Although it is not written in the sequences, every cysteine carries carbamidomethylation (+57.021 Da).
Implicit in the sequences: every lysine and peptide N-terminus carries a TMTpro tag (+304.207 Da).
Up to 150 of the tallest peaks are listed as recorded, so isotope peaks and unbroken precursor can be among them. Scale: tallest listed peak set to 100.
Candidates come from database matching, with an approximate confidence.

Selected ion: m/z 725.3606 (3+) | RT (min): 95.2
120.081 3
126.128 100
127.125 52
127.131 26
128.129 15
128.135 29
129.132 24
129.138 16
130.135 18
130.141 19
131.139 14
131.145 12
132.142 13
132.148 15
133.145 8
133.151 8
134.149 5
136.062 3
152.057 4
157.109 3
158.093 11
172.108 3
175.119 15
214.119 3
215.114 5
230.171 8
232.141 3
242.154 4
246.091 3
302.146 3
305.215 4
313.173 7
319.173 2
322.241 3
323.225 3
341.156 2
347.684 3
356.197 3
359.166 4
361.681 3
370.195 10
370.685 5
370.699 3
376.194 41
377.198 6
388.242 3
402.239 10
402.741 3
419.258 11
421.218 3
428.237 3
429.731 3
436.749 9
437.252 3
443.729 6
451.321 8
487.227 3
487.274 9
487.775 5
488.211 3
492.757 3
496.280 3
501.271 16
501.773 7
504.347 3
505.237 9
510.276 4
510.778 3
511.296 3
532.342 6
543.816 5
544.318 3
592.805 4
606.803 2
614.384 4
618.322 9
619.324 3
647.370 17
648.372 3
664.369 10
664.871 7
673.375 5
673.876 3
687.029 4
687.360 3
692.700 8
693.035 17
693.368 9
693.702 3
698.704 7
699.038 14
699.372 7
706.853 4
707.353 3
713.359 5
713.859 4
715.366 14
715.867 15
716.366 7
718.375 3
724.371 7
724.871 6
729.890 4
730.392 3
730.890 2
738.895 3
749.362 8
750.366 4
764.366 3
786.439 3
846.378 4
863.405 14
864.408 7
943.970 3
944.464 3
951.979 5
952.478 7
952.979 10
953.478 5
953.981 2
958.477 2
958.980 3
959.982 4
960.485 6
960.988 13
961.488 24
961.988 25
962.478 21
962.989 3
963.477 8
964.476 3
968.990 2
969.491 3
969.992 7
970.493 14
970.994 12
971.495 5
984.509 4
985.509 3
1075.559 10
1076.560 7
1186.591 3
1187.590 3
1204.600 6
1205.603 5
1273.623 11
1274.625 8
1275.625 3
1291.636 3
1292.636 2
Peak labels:
- 126.128: reporter
- 127.125: reporter
- 127.131: reporter
- 128.129: reporter
- 128.135: reporter
- 129.132: reporter
- 129.138: reporter
- 130.135: reporter
- 130.141: reporter
- 131.139: reporter
- 131.145: reporter
- 132.142: reporter
- 132.148: reporter
- 133.145: reporter
- 133.151: reporter
- 134.149: reporter
- 157.109: y1-H2O
- 158.093: y1-NH3
- 175.119: y1
- 214.119: internal-VN
- 215.114: y2-NH3
- 232.141: y2
- 246.091: internal-NM
- 302.146: y3-NH3
- 305.215: intact tag
- 319.173: y3
- 359.166: y4-NH3
- 376.194: y4
- 377.198: y4 iso1
- 402.239: b4++
- 402.741: b4++ iso1
- 419.258: b1
- 436.749: b5-H3PO4++
- 437.252: b5-H3PO4++ iso1
- 487.227: y5-H2O
- 488.211: y5-NH3
- 501.271: b6-H3PO4++
- 501.773: b6-H3PO4++ iso1
- 504.347: a2
- 505.237: y5
- 532.342: b2
- 606.803: b7++
- 618.322: y6
- 619.324: y6 iso1
- 647.370: b3
- 648.372: b3 iso1
- 664.369: b9-H3PO4++
- 664.871: b9-H3PO4++ iso1
- 692.700: precursor-H3PO4+++
- 693.035: precursor-H3PO4+++ iso1
- 693.368: precursor-H3PO4+++ iso2
- 693.702: precursor-H3PO4+++ iso3
- 713.359: b9++
- 713.859: b9++ iso1
- 715.366: y13-H3PO4++
- 715.867: y13-H3PO4++ iso1
- 716.366: y13-H3PO4++ iso2
- 729.890: b10-H3PO4++
- 730.392: b10-H3PO4++ iso1
- 730.890: b10-H3PO4++ iso2
- 749.362: y7
- 750.366: y7 iso1
- 786.439: b4-NH3
- 846.378: y8-NH3
- 863.405: y8
- 864.408: y8 iso1
- 1075.559: y10
- 1076.560: y10 iso1
- 1186.591: y11-H2O
- 1187.590: y11-H2O iso1
- 1204.600: y11
- 1205.603: y11 iso1
- 1273.623: y12-H3PO4
- 1274.625: y12-H3PO4 iso1
- 1275.625: y12-H3PO4 iso2
Rank 1: NIDRS(ph)EIVNMLEGSGR [99%]
Modified residues: phosphorylation on S5 | Elemental formula: C80[13C]7H150N25[15N]2O33PS | Mass error: +3.5 ppm | Matched intensity: 66% | Species: Mus musculus

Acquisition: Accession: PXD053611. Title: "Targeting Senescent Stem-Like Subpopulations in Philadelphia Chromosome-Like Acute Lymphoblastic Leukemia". Species of origin: Mus musculus. Conditions of this sample: run type: fraction series; material: leukemia cells from xenograft; health: CRLF2-rearranged Ph-like B-cell acute lymphoblastic leukemia; treatment: ruxolitinib in vivo; extract: TiO2 phosphopeptide enrichment; mixed channels: ruxolitinib 0, 3, 7, 28, 56 days in two xenograft models; fraction: 3. The enzyme used for digestion was trypsin. MS2 spectra: HCD, acquired on Q Exactive HF.